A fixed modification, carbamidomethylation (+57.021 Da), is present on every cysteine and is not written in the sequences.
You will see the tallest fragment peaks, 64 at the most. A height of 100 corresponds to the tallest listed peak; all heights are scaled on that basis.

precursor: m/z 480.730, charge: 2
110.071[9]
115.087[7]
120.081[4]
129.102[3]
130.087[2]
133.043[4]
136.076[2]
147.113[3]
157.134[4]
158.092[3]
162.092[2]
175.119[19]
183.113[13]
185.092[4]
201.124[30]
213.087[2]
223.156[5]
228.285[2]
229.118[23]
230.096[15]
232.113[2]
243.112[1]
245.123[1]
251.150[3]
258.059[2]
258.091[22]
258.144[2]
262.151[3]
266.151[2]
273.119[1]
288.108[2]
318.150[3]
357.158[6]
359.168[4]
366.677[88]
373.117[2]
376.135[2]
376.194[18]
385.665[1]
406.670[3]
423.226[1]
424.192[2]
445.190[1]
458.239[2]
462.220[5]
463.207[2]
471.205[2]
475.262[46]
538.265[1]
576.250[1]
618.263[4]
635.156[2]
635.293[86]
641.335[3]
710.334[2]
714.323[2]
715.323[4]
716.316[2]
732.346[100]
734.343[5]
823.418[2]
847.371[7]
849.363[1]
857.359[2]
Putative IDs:
1. IDPCVNSR	probable, 90%
Modified residues: only the fixed ones
Share of listed intensity explained: 82%
Backbone bonds with an ion: 7 of 7
Observed mass: 959.445 Da
Peak labels: 732.346: y6; 366.677: y6 2+; 635.293: y5; 475.262: y4; 201.124: a2; 229.118: b2; 258.091: int. PC; 175.119: y1; 376.194: y3; 230.096: int. PC-CO; 847.371: y7; 357.158: int. PCV; 133.043: C(cam) immonium; 618.263: y5-NH3; 185.092: int. DP-CO; 715.323: y6-NH3; 359.168: y3-NH3; 262.151: y2; 158.092: y1-NH3; 318.150: y5 2+; 373.117: int. DPC; 213.087: int. DP; 458.239: y4-NH3; 471.205: int. PCVN; 424.192: y7 2+; 245.123: y2-NH3
Probable second peptide in the scan: HLTGEFEK [z=2] - 147.113: y1; 251.150: b2; 423.226: y3; 538.265: b5; 710.334: y6; 823.418: y7

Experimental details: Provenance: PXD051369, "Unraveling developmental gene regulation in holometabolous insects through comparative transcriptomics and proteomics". Organism: Bombyx mori. Experimental condition: material: whole animal; time: egg, freshly laid (white); stage: egg. Peptides were produced with trypsin as the protease. How were the spectra acquired? On Orbitrap Exploris 480, using HCD.